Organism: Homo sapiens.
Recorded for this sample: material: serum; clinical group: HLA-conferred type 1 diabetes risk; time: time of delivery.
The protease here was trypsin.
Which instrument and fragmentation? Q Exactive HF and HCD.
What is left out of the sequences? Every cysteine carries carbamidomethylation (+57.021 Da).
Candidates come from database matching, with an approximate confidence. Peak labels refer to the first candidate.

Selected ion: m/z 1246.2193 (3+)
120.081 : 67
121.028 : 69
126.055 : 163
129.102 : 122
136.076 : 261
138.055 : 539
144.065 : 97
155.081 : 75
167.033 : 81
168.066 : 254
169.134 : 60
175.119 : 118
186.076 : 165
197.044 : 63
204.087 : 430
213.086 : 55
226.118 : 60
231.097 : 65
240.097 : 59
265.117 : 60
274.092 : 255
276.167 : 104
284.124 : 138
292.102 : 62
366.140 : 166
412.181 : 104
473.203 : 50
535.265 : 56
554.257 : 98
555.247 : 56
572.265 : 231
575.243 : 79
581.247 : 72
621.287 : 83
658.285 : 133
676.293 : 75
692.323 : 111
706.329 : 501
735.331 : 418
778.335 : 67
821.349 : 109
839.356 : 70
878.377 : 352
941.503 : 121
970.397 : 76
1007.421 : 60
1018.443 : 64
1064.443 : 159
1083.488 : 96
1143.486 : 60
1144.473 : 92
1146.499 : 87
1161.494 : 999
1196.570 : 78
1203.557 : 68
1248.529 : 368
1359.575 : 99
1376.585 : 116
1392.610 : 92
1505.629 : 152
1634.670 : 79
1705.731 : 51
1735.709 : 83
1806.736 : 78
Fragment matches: [(136.076, "immonium Y"), (155.081, "int(PG)"), (175.119, "y1"), (213.086, "int(TE-H2O)"), (231.097, "int(TE)"), (265.117, "int(YT)"), (276.167, "y2"), (284.124, "int(PGE)"), (412.181, "int(PGEQ)"), (473.203, "b4"), (535.265, "y4"), (554.257, "b5-H2O"), (555.247, "b5-NH3"), (572.265, "b5"), (575.243, "int(PGEQY)"), (581.247, "y11^2+"), (676.293, "int(PGEQYT)"), (706.329, "y6"), (735.331, "b6"), (778.335, "b13-H2O^2+"), (821.349, "y7"), (878.377, "y8"), (1007.421, "y9"), (1018.443, "b9"), (1064.443, "y10"), (1143.486, "y11-H2O"), (1144.473, "y11-NH3"), (1146.499, "b10"), (1161.494, "y11"), (1248.529, "y12"), (1376.585, "y13"), (1392.610, "b12-H2O"), (1505.629, "y14"), (1634.670, "y15"), (1735.709, "y16"), (1806.736, "y17")]
Best match: [Carbamyl]-ADDKVYPGEQYTYMLLATEEQSPGEGDGNCVTR - 0.80; or ADDK[Carbamyl]VYPGEQYTYMLLATEEQSPGEGDGNCVTR - 0.10
Protein's organism: Homo sapiens | Precursor neutral mass: 3735.636 Da